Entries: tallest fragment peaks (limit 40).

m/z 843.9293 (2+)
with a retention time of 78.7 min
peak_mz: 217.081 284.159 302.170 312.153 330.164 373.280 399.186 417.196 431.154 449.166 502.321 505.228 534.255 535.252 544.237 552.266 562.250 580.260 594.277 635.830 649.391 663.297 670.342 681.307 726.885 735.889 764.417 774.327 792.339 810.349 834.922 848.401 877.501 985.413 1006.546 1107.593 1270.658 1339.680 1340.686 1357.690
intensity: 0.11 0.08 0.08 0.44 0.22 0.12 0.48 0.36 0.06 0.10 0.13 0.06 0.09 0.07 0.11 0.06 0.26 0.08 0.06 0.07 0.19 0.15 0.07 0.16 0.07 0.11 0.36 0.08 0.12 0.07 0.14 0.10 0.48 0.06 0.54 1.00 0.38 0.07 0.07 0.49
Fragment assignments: [(373.280, "y3 +LIK"), (502.321, "y4 +E"), (649.391, "y5 +F"), (764.417, "y6 +D"), (877.501, "y7 +L"), (1006.546, "y8 +E"), (1107.593, "y9 +T"), (1270.658, "y10 +Y"), (635.830, "y10++"), (1357.690, "y11 +S"), (735.889, "y12++ +I"), (217.081, "b2 +DT"), (330.164, "b3 +I"), (417.196, "b4 +S"), (580.260, "b5 +Y"), (681.307, "b6 +T"), (810.349, "b7 +E"), (1339.680, "y11-H2O"), (670.342, "y11-H2O++"), (726.885, "y12-H2O++"), (312.153, "b3-H2O"), (399.186, "b4-H2O"), (562.250, "b5-H2O"), (663.297, "b6-H2O"), (792.339, "b7-H2O"), (302.170, "a3"), (552.266, "a5"), (834.922, "parent-H2O++"), (505.228, "internal-ELDF"), (1340.686, "y11-H2O M+1")]
Hits: {"DTISYTELDFELIK": "99%"}
PTMs: none
Molecular formula: C77H119N15O27
Precursor mass error: +2.4 ppm
Measured neutral mass: 1685.844 Da
Stretches of unproven order: D1-T2, L12-K14

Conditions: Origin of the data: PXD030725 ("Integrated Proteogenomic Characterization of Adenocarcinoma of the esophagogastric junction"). The sample was prepared from Homo sapiens. Sample conditions: material: esophagogastric junction tissue. Protease: trypsin. Source instrument: autoflex.